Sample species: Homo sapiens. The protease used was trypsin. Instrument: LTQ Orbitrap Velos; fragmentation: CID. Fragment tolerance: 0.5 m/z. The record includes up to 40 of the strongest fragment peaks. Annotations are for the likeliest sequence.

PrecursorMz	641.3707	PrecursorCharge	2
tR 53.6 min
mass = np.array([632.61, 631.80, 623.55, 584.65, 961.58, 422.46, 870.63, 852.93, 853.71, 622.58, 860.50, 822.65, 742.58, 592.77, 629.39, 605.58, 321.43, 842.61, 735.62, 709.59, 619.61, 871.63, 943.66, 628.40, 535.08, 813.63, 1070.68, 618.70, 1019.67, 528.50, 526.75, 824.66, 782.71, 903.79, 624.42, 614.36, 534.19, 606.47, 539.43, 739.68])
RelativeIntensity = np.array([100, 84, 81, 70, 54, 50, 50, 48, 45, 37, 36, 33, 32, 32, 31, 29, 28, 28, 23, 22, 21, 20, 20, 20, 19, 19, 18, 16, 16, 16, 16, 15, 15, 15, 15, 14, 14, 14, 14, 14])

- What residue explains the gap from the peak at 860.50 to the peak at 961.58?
  The gap is 101.08, which matches threonine (T), residue mass 101.05.

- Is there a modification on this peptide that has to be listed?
  Yes, this peptide has a heavy SILAC label on K13.

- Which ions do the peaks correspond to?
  {"321.43": "y3", "422.46": "y4", "605.58": "y6-17", "606.47": "y6-17 M+1", "622.58": "y6", "632.61": "p-18(2+)", "709.59": "y7", "822.65": "y8", "842.61": "b9-18", "860.50": "b9", "903.79": "y9-18", "943.66": "b10-18", "961.58": "b10"}

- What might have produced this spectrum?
  1. SVSSVLSSLTPAK(+6.02) (confidence 99%)

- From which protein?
  Metastasis-associated protein MTA1 (MTA1, Q13330), residues 555 to 567.